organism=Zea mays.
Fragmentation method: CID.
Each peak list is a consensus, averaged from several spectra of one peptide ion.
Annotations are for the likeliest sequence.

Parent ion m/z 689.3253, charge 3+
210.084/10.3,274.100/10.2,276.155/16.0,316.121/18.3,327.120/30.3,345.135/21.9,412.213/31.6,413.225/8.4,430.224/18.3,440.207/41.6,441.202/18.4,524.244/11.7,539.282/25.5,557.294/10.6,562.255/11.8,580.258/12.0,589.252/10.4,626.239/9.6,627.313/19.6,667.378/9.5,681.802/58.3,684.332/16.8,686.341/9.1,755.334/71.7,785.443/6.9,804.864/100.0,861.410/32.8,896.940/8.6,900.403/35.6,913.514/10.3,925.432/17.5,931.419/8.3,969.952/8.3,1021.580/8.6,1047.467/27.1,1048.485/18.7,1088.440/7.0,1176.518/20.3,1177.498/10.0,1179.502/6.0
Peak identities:
  627.313 y5
  684.332 y6 +G
  900.403 y8 +SE
  1047.467 y9 +F
  524.244 y9++
  1176.518 y10 +E
  681.802 y11++ +W
  755.334 y12++ +F
  804.864 y13++ +V
  861.410 y14++ +I
  896.940 y15++ +A
  925.432 y16++ +G
  274.100 b3 +ESG
  345.135 b4 +A
  557.294 b6 +IV
  580.258 y10-NH3++
  327.120 b4-H2O
  440.207 b5-H2O
  539.282 b6-H2O
  686.341 b7-H2O
  316.121 int(WE)
  562.255 int(VFWE)
  441.202 b5-H2O isotope
  1048.485 y9 isotope
Match: ESGAIVFWEFSEGHVDTR, secure, 99%
Calculated monoisotopic mass: 2064.9541 Da
Residues whose order the peaks leave open: E1-S2, S11-E12, H14-R18